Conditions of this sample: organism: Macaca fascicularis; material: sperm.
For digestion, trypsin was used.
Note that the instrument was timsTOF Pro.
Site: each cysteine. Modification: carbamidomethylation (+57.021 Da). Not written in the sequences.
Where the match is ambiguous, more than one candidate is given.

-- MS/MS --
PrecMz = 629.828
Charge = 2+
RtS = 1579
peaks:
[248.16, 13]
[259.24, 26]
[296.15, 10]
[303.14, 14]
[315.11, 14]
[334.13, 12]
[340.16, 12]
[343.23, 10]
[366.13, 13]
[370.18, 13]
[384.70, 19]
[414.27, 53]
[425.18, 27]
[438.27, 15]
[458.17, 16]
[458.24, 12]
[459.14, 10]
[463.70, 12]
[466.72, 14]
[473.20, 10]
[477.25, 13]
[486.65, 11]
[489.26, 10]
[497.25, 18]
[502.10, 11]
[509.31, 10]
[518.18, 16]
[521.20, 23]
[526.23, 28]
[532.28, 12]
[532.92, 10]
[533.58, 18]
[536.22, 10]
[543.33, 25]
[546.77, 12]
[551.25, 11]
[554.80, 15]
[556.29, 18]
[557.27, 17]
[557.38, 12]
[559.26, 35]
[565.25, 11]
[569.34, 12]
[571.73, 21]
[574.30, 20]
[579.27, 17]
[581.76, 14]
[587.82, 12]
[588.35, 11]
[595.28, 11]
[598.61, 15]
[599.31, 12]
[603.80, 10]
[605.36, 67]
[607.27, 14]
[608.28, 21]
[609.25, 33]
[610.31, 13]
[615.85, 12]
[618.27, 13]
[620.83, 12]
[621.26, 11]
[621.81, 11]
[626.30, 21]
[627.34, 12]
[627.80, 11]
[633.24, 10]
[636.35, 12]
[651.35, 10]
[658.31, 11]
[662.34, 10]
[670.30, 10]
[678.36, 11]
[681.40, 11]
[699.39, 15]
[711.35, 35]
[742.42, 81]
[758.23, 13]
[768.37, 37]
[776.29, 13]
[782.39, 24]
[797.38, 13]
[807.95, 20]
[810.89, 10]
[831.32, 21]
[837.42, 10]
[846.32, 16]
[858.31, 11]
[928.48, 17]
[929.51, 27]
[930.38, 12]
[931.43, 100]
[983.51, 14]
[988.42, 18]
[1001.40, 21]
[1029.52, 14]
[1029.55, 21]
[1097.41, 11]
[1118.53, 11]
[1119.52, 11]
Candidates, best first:
- TQTWHPFLTK [0.30]
Observed mass: 1257.641 Da
Ions assigned: 248.16 (y2); 605.36 (y5); 742.42 (y6); 1029.55 (y8); 343.23 (y3-H2O); 497.25 (b8-H2O++); 620.83 (parent-H2O++)